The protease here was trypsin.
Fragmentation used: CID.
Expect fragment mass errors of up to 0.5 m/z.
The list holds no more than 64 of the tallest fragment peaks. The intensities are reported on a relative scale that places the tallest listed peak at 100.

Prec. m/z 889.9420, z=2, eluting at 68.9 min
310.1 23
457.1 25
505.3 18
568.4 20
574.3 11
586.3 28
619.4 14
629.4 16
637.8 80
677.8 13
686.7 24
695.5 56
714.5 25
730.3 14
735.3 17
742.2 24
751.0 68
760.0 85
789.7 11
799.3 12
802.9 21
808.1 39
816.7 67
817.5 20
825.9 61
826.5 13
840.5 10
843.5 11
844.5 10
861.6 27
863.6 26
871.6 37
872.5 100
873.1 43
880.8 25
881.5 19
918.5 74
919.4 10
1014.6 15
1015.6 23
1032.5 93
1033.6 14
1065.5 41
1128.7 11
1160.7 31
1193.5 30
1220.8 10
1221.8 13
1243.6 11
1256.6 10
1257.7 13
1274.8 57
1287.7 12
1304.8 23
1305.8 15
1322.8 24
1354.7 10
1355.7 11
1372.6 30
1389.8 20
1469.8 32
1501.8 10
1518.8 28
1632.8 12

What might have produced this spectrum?
- FIEDNKNGFKEFYK, probability 99%

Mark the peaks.
310.1 y2 | 457.1 y3 | 505.3 b4 | 568.4 y4-H2O | 586.3 y4 | 619.4 b5 | 637.8 y10^2+ | 695.5 y11^2+ | 714.5 y5 | 730.3 b6-NH3 | 760.0 y12^2+ | 816.7 y13^2+ | 843.5 y6-H2O or b7-H2O | 861.6 y6 | 880.8 parent-H2O^2+ | 918.5 y7 | 919.4 y7 13C | 1014.6 y8-H2O | 1032.5 y8 | 1033.6 y8 13C | 1065.5 b9 | 1160.7 y9 | 1193.5 b10 | 1257.7 y10-NH3 | 1274.8 y10 | 1322.8 b11 | 1389.8 y11 | 1469.8 b12 | 1501.8 y12-NH3 | 1518.8 y12 | 1632.8 b13